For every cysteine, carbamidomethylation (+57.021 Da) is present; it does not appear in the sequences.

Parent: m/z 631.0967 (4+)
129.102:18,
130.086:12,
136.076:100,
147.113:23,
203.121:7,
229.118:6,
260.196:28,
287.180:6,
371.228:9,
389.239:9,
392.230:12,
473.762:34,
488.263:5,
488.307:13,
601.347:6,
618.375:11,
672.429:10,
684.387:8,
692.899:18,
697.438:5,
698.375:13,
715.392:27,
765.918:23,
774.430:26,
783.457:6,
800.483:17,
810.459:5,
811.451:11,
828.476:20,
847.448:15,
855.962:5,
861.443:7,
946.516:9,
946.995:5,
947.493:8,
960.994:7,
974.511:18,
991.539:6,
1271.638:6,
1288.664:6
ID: MVRTINLYYN[Ammonia-loss]NRTVQAIVELK
Posterior probability: 35%
Other contenders: MVRTINLYYNN[Ammonia-loss]RTVQAIVELK 35%
These differ only in where the modification sits.
Measured neutral mass: 2520.358 Da
Explained peaks (first sequence): 147.113: y1; 260.196: y2; 389.239: y3; 488.307: y4; 672.429: y6; 800.483: y7; 684.387: y12²⁺; 765.918: y13²⁺; 847.448: y14²⁺; 488.263: b4; 601.347: b5; 715.392: b6; 828.476: b7; 991.539: b8; 861.443: b14²⁺; 960.994: b16²⁺; 129.102: y1-H2O; 130.086: y1-NH3; 371.228: y3-H2O; 783.457: y7-NH3; 392.230: y7-NH3²⁺; 810.459: b7-H2O; 811.451: b7-NH3; 974.511: b8-NH3; 203.121: a2; 229.118: internal-VE; 136.076: immonium Y

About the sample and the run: Proteolytic enzyme: trypsin. Mass spectrometer Orbitrap Exploris 480, fragmentation HCD.